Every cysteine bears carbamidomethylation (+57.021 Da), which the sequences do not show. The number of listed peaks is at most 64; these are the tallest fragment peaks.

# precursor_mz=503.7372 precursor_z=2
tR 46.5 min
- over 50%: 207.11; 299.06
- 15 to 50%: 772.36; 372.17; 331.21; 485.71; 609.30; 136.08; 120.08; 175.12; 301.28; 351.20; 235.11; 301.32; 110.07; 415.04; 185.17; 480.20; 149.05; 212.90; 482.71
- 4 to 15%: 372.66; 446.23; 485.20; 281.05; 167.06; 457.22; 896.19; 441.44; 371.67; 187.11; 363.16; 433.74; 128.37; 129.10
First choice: SFYYDVGR (confidence 99%)
Modifications: none | Calculated monoisotopic mass: 1005.4556 Da | Mass error: +4.2 ppm | Backbone bonds with an ion: 5 of 7 | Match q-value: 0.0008 | Protein's organism: Homo sapiens | Neutral mass: 1005.460 Da
Fragment assignments:
m/z 120.08: immonium F
m/z 136.08: immonium Y
m/z 175.12: y1
m/z 207.11: a2
m/z 235.11: b2
m/z 331.21: y3
m/z 446.23: y4
m/z 609.30: y5
m/z 772.36: y6

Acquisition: The sample analysed here came from Homo sapiens. Conditions of this sample: material: articular cartilage; clinical group: normal (Collins grade 0-1); treatment: no treatment; time: 21 days culture; medium: low-glucose phenol red-free DMEM. Digest: trypsin. Instrument: Q Exactive HF-X, HCD.